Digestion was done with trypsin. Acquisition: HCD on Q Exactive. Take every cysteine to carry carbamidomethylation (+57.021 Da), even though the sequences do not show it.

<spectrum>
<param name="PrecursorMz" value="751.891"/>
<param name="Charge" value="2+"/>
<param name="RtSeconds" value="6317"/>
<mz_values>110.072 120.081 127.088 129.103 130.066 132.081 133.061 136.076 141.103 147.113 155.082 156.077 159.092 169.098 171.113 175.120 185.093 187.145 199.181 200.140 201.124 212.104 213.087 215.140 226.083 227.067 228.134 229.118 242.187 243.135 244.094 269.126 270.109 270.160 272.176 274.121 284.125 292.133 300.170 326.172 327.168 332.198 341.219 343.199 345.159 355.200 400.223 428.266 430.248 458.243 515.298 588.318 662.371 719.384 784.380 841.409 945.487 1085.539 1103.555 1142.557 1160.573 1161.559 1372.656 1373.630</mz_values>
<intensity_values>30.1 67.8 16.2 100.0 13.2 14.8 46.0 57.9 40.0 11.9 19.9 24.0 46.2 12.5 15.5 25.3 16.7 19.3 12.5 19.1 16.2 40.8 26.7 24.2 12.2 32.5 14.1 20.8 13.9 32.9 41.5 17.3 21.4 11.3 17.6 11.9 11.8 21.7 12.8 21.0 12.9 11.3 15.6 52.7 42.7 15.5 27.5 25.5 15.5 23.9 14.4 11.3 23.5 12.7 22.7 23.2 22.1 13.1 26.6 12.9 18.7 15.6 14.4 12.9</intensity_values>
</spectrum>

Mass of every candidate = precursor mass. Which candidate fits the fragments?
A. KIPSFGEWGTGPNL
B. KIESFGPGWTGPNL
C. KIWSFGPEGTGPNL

The answer is C.

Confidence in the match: firm, 99%
Ion assignments:
120.081 → Imm-F
343.199 → y3
159.092 → Imm-W
400.223 → y4
1103.555 → b10
428.266 → b3
662.371 → b5
841.409 → y9
784.380 → y8
945.487 → b8
326.172 → y3-NH3
229.118 → y2-NH3
1160.573 → b11
269.126 → int(GPN)
515.298 → b4
228.134 → y2-H2O
242.187 → b2
1085.539 → b10-H2O
1142.557 → b11-H2O
719.384 → b6
284.125 → int(GPE)